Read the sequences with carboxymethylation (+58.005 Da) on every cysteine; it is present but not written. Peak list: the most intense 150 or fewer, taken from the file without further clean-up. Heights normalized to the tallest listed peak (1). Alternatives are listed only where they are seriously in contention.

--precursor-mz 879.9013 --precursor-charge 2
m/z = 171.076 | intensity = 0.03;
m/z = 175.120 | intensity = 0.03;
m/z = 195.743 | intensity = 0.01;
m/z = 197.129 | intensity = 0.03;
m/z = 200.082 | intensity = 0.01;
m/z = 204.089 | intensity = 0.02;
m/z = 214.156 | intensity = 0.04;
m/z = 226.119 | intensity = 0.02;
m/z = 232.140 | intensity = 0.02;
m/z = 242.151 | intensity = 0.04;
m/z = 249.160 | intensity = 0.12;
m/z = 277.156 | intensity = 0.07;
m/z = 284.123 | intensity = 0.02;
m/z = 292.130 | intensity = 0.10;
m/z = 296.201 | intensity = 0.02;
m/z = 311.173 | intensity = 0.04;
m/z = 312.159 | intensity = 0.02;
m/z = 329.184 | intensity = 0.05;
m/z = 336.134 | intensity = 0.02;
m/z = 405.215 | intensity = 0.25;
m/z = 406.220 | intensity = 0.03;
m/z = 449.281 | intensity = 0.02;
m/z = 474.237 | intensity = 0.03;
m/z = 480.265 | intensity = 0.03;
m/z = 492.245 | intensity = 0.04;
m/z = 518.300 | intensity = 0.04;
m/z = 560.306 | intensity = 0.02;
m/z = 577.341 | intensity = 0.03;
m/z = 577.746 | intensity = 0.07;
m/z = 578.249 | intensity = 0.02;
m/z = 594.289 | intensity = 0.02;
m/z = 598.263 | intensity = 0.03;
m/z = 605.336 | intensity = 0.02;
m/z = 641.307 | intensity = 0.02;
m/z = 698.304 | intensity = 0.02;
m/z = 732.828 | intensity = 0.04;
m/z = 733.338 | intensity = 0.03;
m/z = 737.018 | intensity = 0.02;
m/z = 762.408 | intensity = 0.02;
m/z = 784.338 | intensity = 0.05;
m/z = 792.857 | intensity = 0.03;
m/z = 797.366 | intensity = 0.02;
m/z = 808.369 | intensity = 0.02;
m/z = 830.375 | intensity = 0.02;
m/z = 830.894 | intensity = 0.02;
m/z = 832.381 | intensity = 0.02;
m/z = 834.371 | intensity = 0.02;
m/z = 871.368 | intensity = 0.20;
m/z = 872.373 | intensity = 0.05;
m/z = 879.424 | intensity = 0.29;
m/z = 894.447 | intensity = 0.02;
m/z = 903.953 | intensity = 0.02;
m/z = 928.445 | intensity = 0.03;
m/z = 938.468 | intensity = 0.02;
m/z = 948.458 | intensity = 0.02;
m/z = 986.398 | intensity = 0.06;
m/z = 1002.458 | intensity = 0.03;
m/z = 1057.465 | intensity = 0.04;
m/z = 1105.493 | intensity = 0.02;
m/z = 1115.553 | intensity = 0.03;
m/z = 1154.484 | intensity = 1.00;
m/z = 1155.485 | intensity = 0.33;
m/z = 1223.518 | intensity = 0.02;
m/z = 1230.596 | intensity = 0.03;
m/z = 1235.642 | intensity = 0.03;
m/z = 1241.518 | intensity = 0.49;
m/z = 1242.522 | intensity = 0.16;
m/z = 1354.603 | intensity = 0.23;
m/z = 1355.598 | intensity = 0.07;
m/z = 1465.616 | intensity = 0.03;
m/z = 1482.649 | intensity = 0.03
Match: LYQLSPADSGEYVCR
Match confidence: 0.99
Close rivals: none
PTMs: only the fixed ones | Formula: C76H115N19O27S | Mass error: -2.8 ppm | Share of listed intensity explained: 77%
Identified fragments:
* 175.12 = y1+
* 214.16 = internal-QL-CO
* 242.15 = internal-QL
* 249.16 = a2+
* 277.16 = b2+
* 284.12 = internal-PAD
* 292.13 = internal-YQ
* 311.17 = internal-QLS-H2O
* 329.18 = internal-QLS
* 336.13 = y2+
* 405.22 = b3+
* 406.22 = b3+ isotope
* 492.25 = internal-YQLS
* 518.30 = b4+
* 577.34 = a5+
* 577.75 = y10++
* 578.25 = y10++ isotope
* 598.26 = y4+
* 605.34 = b5+
* 732.83 = y13-H2O++
* 784.34 = y6+
* 871.37 = y7+
* 872.37 = y7+ isotope
* 986.40 = y8+
* 1154.48 = y10+
* 1155.49 = y10+ isotope
* 1223.52 = y11-H2O+
* 1241.52 = y11+
* 1242.52 = y11+ isotope
* 1354.60 = y12+
* 1355.60 = y12+ isotope
* 1465.62 = y13-NH3+
* 1482.65 = y13+

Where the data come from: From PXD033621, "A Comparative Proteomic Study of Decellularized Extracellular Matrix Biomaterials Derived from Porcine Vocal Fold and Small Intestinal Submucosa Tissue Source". The material is from Sus scrofa. The study compares the proteomes of decellularized extracellular matrix (dECM) biomaterials from two porcine tissue sources. Native vocal fold tissue, vocal fold dECM, and a commercial small intestinal submucosa dECM were each analysed in six runs. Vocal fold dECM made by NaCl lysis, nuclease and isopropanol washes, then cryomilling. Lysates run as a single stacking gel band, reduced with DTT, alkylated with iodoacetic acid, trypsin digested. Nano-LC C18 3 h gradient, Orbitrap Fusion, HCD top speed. Sample details: material: vocal fold; treatment: decellularized. Digestion was done with trypsin. Instrument | Orbitrap Fusion.